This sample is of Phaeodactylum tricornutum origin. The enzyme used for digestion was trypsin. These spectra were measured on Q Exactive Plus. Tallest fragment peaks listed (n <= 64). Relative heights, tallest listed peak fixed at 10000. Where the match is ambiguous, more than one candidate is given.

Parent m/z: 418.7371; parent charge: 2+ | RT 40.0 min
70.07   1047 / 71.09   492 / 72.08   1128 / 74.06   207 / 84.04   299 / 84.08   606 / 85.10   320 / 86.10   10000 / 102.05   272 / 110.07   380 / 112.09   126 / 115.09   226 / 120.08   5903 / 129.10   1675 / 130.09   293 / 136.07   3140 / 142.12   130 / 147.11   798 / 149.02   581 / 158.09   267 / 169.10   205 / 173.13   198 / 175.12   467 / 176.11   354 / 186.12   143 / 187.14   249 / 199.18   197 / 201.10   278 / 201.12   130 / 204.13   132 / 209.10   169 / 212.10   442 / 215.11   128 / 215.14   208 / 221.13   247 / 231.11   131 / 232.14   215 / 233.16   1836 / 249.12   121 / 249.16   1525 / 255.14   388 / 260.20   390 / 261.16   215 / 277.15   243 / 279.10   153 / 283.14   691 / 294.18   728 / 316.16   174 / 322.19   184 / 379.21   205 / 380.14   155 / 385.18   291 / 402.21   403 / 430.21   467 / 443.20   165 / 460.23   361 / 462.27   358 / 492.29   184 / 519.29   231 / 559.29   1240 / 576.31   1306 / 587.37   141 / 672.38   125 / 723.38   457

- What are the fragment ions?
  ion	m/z
y1	147.11
y2	294.18
y4	462.27
y5	519.29
y6	576.31
y7	723.38
b2	261.16
y1-18	129.10
y1-17	130.09
y2-17	277.15
a2	233.16
int PA	169.10
int GGP	212.10
int GGPA	283.14
int PAF	316.16
imm P	70.07
imm K-17	84.08
imm L/I	86.10
imm F	120.08

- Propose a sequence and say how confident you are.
  1) LFGGPAFK, near certain

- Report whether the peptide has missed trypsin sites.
  There are none.

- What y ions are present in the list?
  y1, y2, y4, y5, y6 and y7.

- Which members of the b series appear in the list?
  b2.

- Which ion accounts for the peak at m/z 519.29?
  m/z 519.29 = y5; the last 5 residues (GPAFK), charge 1+.